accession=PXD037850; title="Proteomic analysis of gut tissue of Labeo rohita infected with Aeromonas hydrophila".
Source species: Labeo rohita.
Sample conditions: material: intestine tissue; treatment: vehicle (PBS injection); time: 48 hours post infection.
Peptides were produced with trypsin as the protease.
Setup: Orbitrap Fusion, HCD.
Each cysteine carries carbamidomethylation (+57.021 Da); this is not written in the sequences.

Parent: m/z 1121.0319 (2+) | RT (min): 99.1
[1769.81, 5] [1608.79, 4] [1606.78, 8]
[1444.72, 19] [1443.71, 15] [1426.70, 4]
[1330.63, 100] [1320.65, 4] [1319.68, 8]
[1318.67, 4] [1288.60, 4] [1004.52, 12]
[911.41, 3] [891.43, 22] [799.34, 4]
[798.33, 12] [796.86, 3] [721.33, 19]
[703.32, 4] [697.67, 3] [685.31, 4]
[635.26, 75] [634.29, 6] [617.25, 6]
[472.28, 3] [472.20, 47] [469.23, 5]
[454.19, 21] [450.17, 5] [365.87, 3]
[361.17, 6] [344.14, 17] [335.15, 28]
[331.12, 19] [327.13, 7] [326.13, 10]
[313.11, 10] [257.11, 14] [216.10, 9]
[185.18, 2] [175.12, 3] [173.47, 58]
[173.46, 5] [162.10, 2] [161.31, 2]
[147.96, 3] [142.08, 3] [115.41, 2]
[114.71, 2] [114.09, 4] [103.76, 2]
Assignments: [(114.09, "a1"), (142.08, "b1"), (175.12, "y1"), (216.10, "int(SQ)"), (257.11, "b2"), (313.11, "int(DSQ-H2O)"), (326.13, "b3-H2O"), (327.13, "int(YY)"), (331.12, "int(DSQ)"), (335.15, "y2"), (344.14, "b3"), (450.17, "y3"), (454.19, "b4-H2O"), (472.20, "b4"), (617.25, "b5-H2O"), (634.29, "y5"), (635.26, "b5"), (703.32, "y6-H2O"), (721.33, "y6"), (798.33, "b6"), (891.43, "y8"), (911.41, "b7"), (1004.52, "y9"), (1330.63, "y12"), (1426.70, "y13-NH3"), (1443.71, "y13"), (1444.72, "y13 13C"), (1606.78, "y14")]
Possible peptides:
1) [Acetyl]-VDSQYYLPNDIGISALDCR, 0.99
Modified residues: acetylation on the N-terminus | Chemical formula: C97H149N25O34S | Intensity explained: 78% | Bonds covered: 14 of 18 | Measured neutral mass: 2240.049 Da